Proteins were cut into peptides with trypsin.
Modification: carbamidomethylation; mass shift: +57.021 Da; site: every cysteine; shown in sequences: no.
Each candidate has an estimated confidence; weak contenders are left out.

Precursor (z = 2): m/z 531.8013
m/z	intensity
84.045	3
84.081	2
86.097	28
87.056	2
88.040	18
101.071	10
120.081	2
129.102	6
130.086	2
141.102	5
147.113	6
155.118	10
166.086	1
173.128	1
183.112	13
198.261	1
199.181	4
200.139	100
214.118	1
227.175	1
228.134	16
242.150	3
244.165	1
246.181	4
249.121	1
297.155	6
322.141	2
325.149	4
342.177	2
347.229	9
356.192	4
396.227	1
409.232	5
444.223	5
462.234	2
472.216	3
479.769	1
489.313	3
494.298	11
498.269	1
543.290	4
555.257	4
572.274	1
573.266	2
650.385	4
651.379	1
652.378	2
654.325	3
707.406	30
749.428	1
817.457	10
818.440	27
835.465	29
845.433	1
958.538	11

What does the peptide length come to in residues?
10 residues in total.

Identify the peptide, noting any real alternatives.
{"NIQGGVFTVK": "high"}

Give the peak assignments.
immonium Q-NH3 = 84.05; immonium K-NH3 = 84.08; immonium L/I = 86.10; a1 = 87.06; immonium Q = 101.07; immonium F = 120.08; y1-H2O = 129.10; y1-NH3 = 130.09; y1 = 147.11; a2 = 200.14; int. GGV = 214.12; b2 = 228.13; int. IQ = 242.15; y2 = 246.18; int. FT = 249.12; int. QGGV = 342.18; y3 = 347.23; b3 = 356.19; y8-H2O++ = 409.23; y4 = 494.30; y6 = 650.39; y7 = 707.41; y8-H2O = 817.46; y8-NH3 = 818.44; y8 = 835.47

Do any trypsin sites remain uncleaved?
Zero missed sites.

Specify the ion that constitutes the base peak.
The peak at m/z 200.139 is assigned to a2, which represents the first 2 residues (NI), charge 1+, minus CO.